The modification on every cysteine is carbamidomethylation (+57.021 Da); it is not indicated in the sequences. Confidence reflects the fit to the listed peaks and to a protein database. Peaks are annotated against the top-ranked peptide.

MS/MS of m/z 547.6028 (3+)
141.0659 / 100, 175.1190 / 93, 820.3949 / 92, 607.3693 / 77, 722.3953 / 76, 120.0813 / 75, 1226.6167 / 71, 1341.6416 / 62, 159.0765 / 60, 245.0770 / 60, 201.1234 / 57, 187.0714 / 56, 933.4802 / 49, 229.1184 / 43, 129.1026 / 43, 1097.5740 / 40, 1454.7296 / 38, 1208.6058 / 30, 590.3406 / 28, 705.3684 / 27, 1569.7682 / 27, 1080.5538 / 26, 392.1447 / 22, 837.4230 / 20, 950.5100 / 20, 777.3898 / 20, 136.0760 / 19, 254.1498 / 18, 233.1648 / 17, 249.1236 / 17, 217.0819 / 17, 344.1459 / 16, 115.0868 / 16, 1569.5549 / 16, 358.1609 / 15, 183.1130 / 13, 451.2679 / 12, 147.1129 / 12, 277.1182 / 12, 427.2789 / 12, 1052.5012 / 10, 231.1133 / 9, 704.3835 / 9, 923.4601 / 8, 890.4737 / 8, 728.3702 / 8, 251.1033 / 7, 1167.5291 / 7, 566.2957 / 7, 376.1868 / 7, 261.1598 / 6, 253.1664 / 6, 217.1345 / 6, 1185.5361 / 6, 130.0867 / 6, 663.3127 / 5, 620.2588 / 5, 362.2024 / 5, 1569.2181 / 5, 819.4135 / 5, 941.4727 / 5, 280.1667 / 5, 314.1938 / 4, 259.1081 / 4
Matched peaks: {"y1 +R": 175.1190, "y4 +YLR": 607.3693, "y5 +D": 722.3953, "y6 +D": 837.4230, "y7 +I": 950.5100, "y8 +F": 1097.5740, "y9 +E": 1226.6167, "y10 +D": 1341.6416, "y11 +L": 1454.7296, "y12 +D": 1569.7682, "b2 +AD": 187.0714, "y2-NH3": 314.1938, "y3-NH3": 427.2789, "y4-NH3": 590.3406, "y5-H2O": 704.3835, "y5-NH3": 705.3684, "y6-H2O": 819.4135, "y6-NH3": 820.3949, "y7-NH3": 933.4802, "y8-NH3": 1080.5538, "y9-H2O": 1208.6058, "a2": 159.0765, "internal DL-CO": 201.1234, "internal DE-CO": 217.0819, "internal DL": 229.1184, "internal FI-CO": 233.1648, "internal DE": 245.0770, "internal EF-CO": 249.1236, "internal EF-H2O": 259.1081, "internal FI": 261.1598, "internal EF": 277.1182, "internal DLD": 344.1459, "internal LDE": 358.1609, "internal FID": 376.1868, "internal DEF": 392.1447, "imm. F": 120.0813, "imm. Y": 136.0760}
Peptide matches:
  ADLDEFIDDYLRR: almost certain, 99%
Modified residues: none
Chemical formula: C72H109N19O25
Calculated mass: 1639.7842 Da
Precursor mass error: +1.4 ppm
Share of listed intensity explained: 78%
Cleavages seen: 10 of 12
Protein match: Innexin (inx, G4V7R3)
Residues: 386-398
Neutral mass: 1639.787 Da
Residues the ladder does not order: Y10-R12

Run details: The biological source of the sample is Schistosoma mansoni. The sample: material: esophageal fragment; time: adult, 45 days after mouse infection. Digestion was done with trypsin.